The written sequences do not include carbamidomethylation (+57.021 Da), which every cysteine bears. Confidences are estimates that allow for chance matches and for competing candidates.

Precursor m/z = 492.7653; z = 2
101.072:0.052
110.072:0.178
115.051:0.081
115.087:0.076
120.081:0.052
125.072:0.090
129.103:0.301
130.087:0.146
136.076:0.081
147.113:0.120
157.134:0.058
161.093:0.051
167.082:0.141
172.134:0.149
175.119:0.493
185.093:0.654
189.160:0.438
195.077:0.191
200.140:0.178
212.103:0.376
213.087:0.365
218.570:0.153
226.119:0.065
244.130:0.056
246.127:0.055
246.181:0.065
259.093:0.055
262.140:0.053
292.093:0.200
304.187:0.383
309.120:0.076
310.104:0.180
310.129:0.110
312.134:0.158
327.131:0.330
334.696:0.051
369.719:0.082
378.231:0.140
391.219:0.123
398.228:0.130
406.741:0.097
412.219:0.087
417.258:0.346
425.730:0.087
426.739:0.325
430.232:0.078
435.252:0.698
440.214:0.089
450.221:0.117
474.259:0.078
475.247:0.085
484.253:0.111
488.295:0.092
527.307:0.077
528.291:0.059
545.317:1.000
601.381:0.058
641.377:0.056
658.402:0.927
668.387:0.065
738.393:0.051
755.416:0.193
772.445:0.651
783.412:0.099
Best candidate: DPNLQK[+114.0429]R 99%
PTMs: a diglycine remnant of ubiquitin on K6
Chemical formula: C40H69N15O14
Monoisotopic mass: 983.5148 Da
Precursor error: +1.2 ppm
Explained intensity: 60%
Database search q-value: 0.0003
Source protein: Acyl-coenzyme A thioesterase 8 (ACOT8, O14734)
Precursor neutral mass: 983.516 Da
Peak labels:
  175.119 y1 +R
  417.258 y2 +K[+114.0429]
  545.317 y3 +Q
  658.402 y4 +L
  772.445 y5 +N
  435.252 y6 2+ +P
  213.087 b2 +DP
  327.131 b3 +N
  440.214 b4 +L
  527.307 y3-H2O
  528.291 y3-NH3
  641.377 y4-NH3
  755.416 y5-NH3
  426.739 y6-NH3 2+
  195.077 b2-H2O
  309.120 b3-H2O
  310.104 b3-NH3
  185.093 a2
  412.219 a4
  484.253 prec-NH3 2+
  212.103 internal PN
  101.072 imm Q

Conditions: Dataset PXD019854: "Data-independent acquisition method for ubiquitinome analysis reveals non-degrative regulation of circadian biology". Taxonomy: Homo sapiens. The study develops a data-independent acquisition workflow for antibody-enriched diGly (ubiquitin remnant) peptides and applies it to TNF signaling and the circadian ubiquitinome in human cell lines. Sample details: strain: U2OS; material: cells; treatment: MG132 (proteasome inhibitor); dose: 10 µM; time: 4 h; medium: DMEM with 10% fetal bovine serum; extract: diGly (K-ε-GG) antibody enrichment; fraction: pool P2. Protease used: trypsin. Instrument = Q Exactive; fragmentation = HCD.